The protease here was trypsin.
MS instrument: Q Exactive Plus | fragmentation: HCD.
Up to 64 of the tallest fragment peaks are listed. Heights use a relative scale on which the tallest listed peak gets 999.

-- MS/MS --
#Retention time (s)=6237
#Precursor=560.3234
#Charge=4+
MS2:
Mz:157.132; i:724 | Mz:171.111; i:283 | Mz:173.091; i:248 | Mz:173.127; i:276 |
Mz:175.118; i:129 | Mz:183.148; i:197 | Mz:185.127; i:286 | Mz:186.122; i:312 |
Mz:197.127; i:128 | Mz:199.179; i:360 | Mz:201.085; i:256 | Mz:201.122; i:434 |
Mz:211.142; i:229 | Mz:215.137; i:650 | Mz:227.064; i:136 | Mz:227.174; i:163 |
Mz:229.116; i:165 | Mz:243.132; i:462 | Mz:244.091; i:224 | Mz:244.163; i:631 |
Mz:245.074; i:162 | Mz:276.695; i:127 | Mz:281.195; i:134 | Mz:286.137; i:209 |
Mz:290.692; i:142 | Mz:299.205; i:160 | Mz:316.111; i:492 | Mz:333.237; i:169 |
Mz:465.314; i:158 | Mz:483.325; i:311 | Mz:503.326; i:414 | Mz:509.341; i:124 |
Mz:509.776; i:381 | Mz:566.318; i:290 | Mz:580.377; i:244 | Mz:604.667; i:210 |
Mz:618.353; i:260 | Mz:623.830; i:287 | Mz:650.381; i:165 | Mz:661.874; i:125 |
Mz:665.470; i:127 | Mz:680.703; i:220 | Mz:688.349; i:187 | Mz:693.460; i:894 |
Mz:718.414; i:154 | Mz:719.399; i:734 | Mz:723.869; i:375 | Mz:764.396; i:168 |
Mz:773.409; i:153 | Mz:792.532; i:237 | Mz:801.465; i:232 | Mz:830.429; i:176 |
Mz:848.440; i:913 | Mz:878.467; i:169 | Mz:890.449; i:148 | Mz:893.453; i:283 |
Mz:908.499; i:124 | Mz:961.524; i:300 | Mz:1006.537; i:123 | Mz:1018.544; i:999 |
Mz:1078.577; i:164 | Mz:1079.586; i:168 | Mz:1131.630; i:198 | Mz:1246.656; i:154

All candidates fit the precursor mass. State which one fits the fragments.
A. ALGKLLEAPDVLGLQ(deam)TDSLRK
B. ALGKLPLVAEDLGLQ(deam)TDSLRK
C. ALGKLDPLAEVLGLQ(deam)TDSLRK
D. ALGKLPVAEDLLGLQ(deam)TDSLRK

Chosen: B (ALGKLPLVAEDLGLQ(deam)TDSLRK). b and y ions matched to peaks: 12 for A, 21 for B, 12 for C and 14 for D.

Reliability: 99%
Peak assignments: 1018.54 y9, 848.44 y7, 693.46 b7, 719.40 y6, 157.13 a2, 215.14 internal LQ(deam)-28, 316.11 internal AED, 243.13 internal LQ(deam), 201.12 internal SL, 503.33 y4, 509.78 y9^2, 723.87 y13^2, 186.12 internal GK, 483.33 b5, 961.52 y8, 566.32 y10^2, 623.83 y11^2, 185.13 b2, 171.11 internal LG, 173.13 internal SL-28, 618.35 y5, 201.09 internal AE, 173.09 internal AE-28, 580.38 b6, 792.53 b8, 211.14 internal LP, 286.14 internal DLG, 1131.63 y10, 183.15 internal LP-28, 688.35 y12^2, 830.43 y7-18, 878.47 y16^2, 764.40 y14-18^2, 229.12 internal DL, 245.07 internal ED, 299.21 internal LGK, 465.31 b5-18, 1246.66 y11, 773.41 y14^2, 290.69 b6^2, 227.06 internal ED-18, 665.47 a7